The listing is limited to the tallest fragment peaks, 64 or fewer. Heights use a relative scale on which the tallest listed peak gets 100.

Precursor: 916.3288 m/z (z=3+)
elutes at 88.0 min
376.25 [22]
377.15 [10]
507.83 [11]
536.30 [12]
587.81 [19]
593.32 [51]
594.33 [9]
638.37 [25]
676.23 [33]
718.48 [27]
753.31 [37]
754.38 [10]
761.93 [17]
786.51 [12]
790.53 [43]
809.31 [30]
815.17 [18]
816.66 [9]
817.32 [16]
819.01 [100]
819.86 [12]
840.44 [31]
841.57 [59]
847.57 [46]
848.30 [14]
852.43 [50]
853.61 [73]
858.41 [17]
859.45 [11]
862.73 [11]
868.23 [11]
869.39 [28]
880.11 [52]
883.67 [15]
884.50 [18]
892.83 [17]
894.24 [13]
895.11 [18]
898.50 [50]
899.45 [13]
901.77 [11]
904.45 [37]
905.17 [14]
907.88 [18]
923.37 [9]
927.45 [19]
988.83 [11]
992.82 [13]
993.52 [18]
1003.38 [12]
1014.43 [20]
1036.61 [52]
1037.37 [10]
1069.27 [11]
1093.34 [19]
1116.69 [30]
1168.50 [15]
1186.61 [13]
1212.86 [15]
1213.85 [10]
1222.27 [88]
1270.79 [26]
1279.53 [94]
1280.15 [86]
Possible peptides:
  [+42.0106]-M[+15.9949]DPNC[+57.0215]SC[+57.0215]STGGSC[+57.0215]TC[+57.0215]SSSC[+57.0215]GC[+57.0215]K[+229.1629] [99%]
Monoisotopic mass: 2745.9729 Da; Mass error: -3.0 ppm; Matched intensity: 52%; Cleavages seen: 20 of 21; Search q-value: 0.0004; Precursor neutral mass: 2745.965 Da; Residues the ladder does not order: P3-N4
Assignments: y1 = 376.25; y7^2+ = 507.83; y2 = 536.30; y8^2+ = 587.81; y3 = 593.32; y3 isotope = 594.33; y9^2+ = 638.37; b5 = 676.23; y10^2+ = 718.48; y4 = 753.31; y4 isotope = 754.38; y11^2+ = 761.93; y12^2+ = 790.53; y13^2+ = 819.01; y5 = 840.44; b15-H2O^2+ = 858.41; y14^2+ = 869.39; b16-H2O^2+ = 901.77; b7 = 923.37; y6 = 927.45; b18-H2O^2+ = 988.83; y16^2+ = 992.82; y7 = 1014.43; y17^2+ = 1036.61; b9-H2O = 1093.34; y18^2+ = 1116.69; b10 = 1168.50; b21^2+ = 1186.61; y20^2+ = 1222.27; y21^2+ = 1279.53

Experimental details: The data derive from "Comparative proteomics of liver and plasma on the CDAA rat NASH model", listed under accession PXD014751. Organism(s): Rattus norvegicus. Recorded for this sample: strain: Han Wistar (RjHan:WI); time: 12 weeks on diet; diet: CDAA and CSAA animals mixed in one TMT plex. Proteins were digested with trypsin. Mass spectrometer: Orbitrap Fusion Lumos. Fragmentation method: CID. The fragment scans are low resolution (about ±0.5 m/z).